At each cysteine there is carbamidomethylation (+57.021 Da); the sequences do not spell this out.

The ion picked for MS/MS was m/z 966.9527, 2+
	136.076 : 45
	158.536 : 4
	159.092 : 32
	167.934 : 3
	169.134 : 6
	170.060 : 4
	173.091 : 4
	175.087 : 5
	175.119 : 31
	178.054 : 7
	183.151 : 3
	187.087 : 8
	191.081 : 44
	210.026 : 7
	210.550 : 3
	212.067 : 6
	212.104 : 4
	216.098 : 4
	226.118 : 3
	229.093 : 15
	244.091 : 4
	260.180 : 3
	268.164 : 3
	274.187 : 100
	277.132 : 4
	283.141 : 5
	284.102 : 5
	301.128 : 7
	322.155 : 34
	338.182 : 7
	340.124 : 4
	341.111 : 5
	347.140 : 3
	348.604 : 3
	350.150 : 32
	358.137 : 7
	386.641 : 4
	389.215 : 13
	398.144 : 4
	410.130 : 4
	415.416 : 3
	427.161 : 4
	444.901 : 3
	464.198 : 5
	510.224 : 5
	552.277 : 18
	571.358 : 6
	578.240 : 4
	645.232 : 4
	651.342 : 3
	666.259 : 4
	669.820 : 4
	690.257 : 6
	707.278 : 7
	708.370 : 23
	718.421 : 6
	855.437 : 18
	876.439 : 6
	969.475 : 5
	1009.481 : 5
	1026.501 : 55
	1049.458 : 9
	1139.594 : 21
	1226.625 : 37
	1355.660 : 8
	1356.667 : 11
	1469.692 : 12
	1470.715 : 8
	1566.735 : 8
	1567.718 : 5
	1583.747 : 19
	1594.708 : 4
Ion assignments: imm. Y = 136.076, imm. W = 159.092, y1 = 175.119, internal-NE-CO = 216.098, internal-NN = 229.093, internal-NE = 244.091, y2 = 274.187, internal-WN = 301.128, a2 = 322.155, internal-NNE-H2O = 340.124, b2 = 350.150, internal-NNE = 358.137, y3 = 389.215, b3 = 464.198, y4 = 552.277, b4 = 578.240, y5 = 651.342, y12-NH3++ = 669.820, b5-NH3 = 690.257, b5 = 707.278, y6 = 708.370, y7 = 855.437, y8 = 969.475, y9-NH3 = 1009.481, y9 = 1026.501, y10 = 1139.594, y11 = 1226.625, y12 = 1355.660, y12 isotope = 1356.667, y13 = 1469.692, y14-NH3 = 1566.735, y14 = 1583.747
Putative IDs:
- YWNNESLGNFGVYDVR - very likely, 90%
Mods: none; Calculated monoisotopic mass: 1931.8802 Da; Matched intensity: 73%; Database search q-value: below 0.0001; Source protein: Uncharacterized protein (LtaPh_3652000, A0A640L1E4); Position in protein: 233-248; Protein's organism: Leishmania tarentolae; Observed mass: 1931.891 Da

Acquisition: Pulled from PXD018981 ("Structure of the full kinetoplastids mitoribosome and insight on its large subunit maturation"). The study covers Leishmania tarentolae and Trypanosoma cruzi cruzi. The proteins had been digested by trypsin. The instrument in this experiment was Q Exactive.